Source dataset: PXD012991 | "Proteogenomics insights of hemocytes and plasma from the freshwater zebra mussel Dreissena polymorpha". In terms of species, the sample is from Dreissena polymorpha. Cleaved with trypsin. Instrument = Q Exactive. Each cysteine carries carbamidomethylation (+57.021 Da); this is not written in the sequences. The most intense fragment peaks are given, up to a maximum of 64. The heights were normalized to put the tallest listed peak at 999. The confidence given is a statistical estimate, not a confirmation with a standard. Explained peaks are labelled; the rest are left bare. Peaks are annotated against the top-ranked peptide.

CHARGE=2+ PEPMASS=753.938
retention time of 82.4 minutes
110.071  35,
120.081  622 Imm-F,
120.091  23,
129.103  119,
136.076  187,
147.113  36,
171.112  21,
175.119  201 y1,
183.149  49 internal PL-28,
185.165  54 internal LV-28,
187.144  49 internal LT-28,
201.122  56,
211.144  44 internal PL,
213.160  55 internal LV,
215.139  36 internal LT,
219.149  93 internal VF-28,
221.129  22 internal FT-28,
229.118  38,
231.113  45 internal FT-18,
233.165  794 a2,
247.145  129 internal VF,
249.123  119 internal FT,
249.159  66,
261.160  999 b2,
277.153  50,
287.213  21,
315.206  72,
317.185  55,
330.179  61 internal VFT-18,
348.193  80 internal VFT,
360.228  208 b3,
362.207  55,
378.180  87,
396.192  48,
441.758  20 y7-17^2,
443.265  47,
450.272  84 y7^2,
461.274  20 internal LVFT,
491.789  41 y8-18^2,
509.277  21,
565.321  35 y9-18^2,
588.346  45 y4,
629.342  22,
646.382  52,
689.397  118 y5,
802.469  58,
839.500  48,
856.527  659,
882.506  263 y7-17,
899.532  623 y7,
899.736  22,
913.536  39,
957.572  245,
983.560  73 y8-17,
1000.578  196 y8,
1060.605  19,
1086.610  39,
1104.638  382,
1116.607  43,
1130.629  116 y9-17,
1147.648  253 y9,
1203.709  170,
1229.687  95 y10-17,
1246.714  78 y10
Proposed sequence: FLVFTPLTELK(+43.01)R, probability 0.90
PTMs: carbamylation on K11
Theoretical neutral mass: 1505.8606 Da
Matched intensity: 67%
Backbone bonds with an ion: 7 of 11
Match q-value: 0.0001
Neutral mass: 1505.861 Da
Residues whose order the peaks leave open: F1-L2, P6-L7, E9-K11